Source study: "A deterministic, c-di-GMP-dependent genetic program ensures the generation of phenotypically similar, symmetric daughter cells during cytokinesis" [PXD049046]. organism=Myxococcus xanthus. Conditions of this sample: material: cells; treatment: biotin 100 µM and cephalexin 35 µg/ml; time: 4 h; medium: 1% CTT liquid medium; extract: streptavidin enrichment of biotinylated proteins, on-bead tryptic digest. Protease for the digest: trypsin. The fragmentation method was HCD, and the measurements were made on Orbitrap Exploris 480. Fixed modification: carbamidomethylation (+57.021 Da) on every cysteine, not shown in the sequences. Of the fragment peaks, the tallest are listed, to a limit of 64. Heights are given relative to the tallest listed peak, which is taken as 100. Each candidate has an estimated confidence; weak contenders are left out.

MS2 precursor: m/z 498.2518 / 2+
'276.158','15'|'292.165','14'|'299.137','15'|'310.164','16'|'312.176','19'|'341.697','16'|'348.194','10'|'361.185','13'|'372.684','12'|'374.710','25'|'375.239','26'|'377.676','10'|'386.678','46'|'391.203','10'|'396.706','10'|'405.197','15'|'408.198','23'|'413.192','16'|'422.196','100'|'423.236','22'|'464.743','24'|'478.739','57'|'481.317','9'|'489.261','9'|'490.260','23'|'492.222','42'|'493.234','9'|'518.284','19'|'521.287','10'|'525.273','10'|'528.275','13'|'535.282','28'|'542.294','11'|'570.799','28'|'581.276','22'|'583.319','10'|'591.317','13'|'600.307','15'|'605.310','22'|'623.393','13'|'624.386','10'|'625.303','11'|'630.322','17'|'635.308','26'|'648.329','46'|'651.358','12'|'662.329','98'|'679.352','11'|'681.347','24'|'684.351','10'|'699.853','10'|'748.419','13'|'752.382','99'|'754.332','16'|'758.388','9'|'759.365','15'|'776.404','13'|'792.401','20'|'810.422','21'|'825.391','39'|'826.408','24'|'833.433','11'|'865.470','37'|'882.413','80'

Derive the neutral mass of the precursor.
Multiplying (m/z − 1.00728) by 2 gives a neutral mass of 994.489 Da.

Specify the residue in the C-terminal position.
The residue is arginine (R).

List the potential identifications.
LGYGIMDAR 99%

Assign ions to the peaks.
662.329 y6, 882.413 y8, 492.222 y4, 825.391 y7, 605.310 y5, 413.192 y7++, 361.185 y3, 391.203 b4
Likely interfering peptide: MLAYLEEK [z=2] - 405.197 y3, 518.284 y4, 681.347 y5, 752.382 y6, 865.470 y7